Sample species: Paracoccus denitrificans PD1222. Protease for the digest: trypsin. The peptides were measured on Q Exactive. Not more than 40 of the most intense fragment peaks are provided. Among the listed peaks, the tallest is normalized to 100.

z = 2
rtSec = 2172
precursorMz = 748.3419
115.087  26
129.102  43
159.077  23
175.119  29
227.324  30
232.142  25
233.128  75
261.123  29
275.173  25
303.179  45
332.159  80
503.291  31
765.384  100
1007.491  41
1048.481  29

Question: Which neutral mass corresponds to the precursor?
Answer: 1494.669 Da, found by subtracting 1.00728 from the m/z and multiplying the difference by 2.

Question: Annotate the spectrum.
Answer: y7 765.384, y3 303.179, y9 1007.491, y5 503.291, y1 175.119, y2 232.142, b2 159.077

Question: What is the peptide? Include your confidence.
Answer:
* TGNSENQDFSLAGR | very strong

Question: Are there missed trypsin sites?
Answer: The peptide contains none.

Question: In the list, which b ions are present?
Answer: b2.